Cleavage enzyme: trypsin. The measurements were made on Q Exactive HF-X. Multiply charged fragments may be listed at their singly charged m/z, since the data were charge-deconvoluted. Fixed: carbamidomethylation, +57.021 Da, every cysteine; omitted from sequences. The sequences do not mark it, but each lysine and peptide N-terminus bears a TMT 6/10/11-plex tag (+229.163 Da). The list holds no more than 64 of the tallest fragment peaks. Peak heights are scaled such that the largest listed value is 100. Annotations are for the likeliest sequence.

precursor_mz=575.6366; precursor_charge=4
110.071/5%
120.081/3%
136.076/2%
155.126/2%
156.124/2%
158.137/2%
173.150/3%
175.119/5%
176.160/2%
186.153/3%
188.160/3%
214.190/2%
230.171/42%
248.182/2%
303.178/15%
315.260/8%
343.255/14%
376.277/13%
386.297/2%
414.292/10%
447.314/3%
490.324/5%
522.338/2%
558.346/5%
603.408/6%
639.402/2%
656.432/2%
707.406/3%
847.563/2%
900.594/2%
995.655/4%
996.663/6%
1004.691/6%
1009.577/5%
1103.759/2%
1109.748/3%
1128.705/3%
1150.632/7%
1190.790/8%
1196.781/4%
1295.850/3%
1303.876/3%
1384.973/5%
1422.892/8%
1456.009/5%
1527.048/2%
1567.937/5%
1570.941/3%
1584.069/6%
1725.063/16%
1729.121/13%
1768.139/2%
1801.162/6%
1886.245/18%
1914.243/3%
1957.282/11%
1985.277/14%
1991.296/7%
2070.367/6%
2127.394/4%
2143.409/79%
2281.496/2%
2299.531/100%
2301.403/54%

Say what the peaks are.
376.277,y1 +K
1004.691,y5
1103.759,y6 +V
1190.790,y7 +S
1303.876,y8 +L
1886.245,y11 +PQK
1957.282,y12 +A
343.255,b1 +L
414.292,b2 +A
639.402,b4 +PQ
996.663,b5 +K
1109.748,b6 +L
1196.781,b7 +S
1295.850,b8 +V
490.324,b5-NH3(2+)
315.260,a1
386.297,a2
2299.531,precursor
230.171,intact tag

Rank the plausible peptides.
LAPQKLSVGTLKK - 0.99

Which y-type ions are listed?
y1, y5, y6, y7, y8, y11 and y12.

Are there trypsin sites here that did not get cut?
2 left uncut: after K5 and K12.